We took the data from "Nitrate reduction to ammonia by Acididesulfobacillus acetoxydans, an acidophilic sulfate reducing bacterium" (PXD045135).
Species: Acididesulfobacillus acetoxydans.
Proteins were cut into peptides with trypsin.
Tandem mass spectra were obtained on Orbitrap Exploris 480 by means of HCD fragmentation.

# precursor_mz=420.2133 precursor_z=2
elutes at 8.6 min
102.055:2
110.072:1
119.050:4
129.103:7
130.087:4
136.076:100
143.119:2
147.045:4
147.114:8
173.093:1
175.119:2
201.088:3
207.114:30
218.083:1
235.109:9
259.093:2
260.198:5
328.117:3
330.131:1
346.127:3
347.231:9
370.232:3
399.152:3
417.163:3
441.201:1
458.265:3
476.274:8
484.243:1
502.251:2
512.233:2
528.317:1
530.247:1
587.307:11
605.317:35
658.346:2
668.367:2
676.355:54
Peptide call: YAEESLK
Est. probability: 99%
Molecular formula: C37H58N8O14
Calculated mass: 838.4072 Da
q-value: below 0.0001
From protein: Molybdate-binding periplasmic protein (DEACI_0084, A0A8S0WDQ9)
Residues: 171-177
Organism: Acididesulfobacillus acetoxydans
Residues the ladder does not order: none
Annotated peaks: imm(E) = 102.055, y1-H2O = 129.103, y1-NH3 = 130.087, imm(Y) = 136.076, y1 = 147.114, int AE-CO = 173.093, int AE = 201.088, a2 = 207.114, b2 = 235.109, int EE = 259.093, y2 = 260.198, int EES-H2O = 328.117, int AEE = 330.131, int EES = 346.127, y3 = 347.231, int AEES = 417.163, y4-H2O = 458.265, y4 = 476.274, y5-H2O = 587.307, y5 = 605.317, y6-H2O = 658.346, y6 = 676.355